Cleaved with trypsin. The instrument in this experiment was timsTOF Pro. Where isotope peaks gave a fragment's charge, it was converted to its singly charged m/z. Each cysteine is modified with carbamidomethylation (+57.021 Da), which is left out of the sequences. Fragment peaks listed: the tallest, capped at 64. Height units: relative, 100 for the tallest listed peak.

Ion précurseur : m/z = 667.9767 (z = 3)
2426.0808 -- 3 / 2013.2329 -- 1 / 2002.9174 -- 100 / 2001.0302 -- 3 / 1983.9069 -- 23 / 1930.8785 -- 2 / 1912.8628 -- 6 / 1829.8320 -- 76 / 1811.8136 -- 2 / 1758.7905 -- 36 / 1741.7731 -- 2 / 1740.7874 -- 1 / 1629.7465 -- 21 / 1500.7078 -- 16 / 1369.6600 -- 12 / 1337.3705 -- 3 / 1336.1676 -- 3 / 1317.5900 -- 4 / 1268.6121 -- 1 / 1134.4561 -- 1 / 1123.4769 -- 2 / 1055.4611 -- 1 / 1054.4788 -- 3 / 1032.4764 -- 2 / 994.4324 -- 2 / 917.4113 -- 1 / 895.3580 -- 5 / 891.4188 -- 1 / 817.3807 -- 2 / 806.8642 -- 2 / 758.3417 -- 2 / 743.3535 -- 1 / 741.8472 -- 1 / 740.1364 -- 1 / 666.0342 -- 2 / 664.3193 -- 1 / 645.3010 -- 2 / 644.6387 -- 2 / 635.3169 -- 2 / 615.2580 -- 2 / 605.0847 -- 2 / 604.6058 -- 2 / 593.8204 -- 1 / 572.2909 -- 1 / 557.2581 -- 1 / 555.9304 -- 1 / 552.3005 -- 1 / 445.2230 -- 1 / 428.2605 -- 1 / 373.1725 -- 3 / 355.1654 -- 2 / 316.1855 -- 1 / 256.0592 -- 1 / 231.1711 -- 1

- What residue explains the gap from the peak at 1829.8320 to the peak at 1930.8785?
  They sit 101.0465 apart, and that matches threonine (T) (residue mass 101.0477).

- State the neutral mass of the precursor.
  The neutral mass is 2000.908 Da, from (m/z − 1.00728) × 3.

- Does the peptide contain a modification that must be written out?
  Yes - hydroxyisobutyrylation on K8.

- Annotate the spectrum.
  552.3005: y4, 891.4188: y7, 1054.4788: y8, 1268.6121: y9, 1369.6600: y10, 1500.7078: y11, 1629.7465: y12, 1758.7905: y13, 1829.8320: y14, 1930.8785: y15, 373.1725: b4, 741.8472: y11-H2O^2+, 806.8642: y12-NH3^2+, 1740.7874: y13-H2O, 1741.7731: y13-NH3, 1811.8136: y14-H2O, 1912.8628: y15-H2O, 355.1654: b4-H2O, 1317.5900: b11-H2O, 316.1855: internal-TK(hib)

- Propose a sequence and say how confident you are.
  ATAEEMTK(hib)YHSDEYIK
Conf.: good

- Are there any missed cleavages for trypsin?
  Missed sites: 0.

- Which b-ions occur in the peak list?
  b4.

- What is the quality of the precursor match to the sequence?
  A theoretical m/z of 667.9752 puts the error at +2.3 ppm.

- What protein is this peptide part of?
  Histone deacetylase 2 (Hdac2, P70288), residues 60 to 75.